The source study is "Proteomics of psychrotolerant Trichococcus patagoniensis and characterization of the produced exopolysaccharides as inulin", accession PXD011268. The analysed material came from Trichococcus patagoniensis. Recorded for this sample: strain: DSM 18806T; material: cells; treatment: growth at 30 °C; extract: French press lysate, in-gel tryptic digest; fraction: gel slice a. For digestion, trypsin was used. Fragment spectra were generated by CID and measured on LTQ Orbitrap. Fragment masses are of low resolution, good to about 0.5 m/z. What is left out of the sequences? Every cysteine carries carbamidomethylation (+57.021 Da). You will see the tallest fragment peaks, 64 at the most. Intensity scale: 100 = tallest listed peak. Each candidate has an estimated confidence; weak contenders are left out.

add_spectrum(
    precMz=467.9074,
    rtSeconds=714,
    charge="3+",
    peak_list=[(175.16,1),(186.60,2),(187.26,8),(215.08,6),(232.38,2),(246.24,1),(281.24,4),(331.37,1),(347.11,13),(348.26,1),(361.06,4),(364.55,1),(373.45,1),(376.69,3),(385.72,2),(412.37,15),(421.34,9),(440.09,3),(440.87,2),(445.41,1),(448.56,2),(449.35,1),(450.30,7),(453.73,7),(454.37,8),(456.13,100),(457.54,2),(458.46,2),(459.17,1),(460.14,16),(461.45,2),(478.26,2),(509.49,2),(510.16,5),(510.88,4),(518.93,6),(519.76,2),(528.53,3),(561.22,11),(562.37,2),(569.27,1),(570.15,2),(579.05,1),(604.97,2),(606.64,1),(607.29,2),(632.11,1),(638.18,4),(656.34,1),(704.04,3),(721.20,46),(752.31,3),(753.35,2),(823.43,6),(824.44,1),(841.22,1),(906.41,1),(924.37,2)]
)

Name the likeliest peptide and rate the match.
EGRPSENATLTAR (secure)

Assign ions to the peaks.
347.11 (y(3)) | 460.14 (y(4)) | 561.22 (y(5)) | 281.24 (y(5)^2) | 440.09 (b(4)) | 421.34 (b(8)^2) | 510.16 (b(5)-NH3) | 638.18 (b(6)-H2O) | 752.31 (b(7)-H2O) | 376.69 (b(7)-H2O^2) | 412.37 (b(8)-H2O^2) | 924.37 (b(9)-H2O) | 562.37 (y(5) M+1) | 753.35 (b(7)-H2O M+1)

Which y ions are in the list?
y3, y4 and y5.

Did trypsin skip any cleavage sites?
Zero.

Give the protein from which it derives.
Polyribonucleotide nucleotidyltransferase (pnp, A0A2T5IRH4), residues 80 to 92.

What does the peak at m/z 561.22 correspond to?
m/z 561.22: y(5), the last 5 residues (TLTAR), charge 1+.